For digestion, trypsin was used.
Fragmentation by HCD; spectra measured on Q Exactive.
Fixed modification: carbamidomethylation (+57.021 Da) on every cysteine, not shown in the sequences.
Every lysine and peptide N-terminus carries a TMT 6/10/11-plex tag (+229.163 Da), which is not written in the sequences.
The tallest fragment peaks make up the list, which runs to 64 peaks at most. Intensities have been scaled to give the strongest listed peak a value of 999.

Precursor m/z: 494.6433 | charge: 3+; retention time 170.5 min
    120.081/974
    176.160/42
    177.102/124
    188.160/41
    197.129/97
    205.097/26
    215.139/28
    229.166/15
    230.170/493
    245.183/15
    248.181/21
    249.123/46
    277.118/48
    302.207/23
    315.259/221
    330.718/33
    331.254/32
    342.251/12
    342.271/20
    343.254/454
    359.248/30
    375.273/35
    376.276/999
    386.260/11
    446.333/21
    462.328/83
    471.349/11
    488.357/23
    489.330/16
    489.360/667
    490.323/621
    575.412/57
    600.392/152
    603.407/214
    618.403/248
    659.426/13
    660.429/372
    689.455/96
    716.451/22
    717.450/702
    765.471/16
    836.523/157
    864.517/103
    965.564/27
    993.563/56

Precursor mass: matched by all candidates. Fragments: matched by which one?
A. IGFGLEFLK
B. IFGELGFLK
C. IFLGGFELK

The answer is C. Matched b and y ions: 7 for A, 6 for B and 12 for C.

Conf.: 99%
Fragment annotation:
* 376.276 = y1
* 489.360 = y2
* 245.183 = y2++
* 618.403 = y3
* 765.471 = y4
* 343.254 = b1
* 490.323 = b2
* 603.407 = b3
* 660.429 = b4
* 717.450 = b5
* 864.517 = b6
* 993.563 = b7
* 359.248 = y1-NH3
* 471.349 = y2-H2O
* 600.392 = y3-H2O
* 315.259 = a1
* 462.328 = a2
* 575.412 = a3
* 689.455 = a5
* 836.523 = a6
* 965.564 = a7
* 177.102 = GF-CO internal
* 205.097 = GF internal
* 249.123 = FE-CO internal
* 277.118 = FE internal
* 120.081 = F immonium
* 230.170 = cleaved tag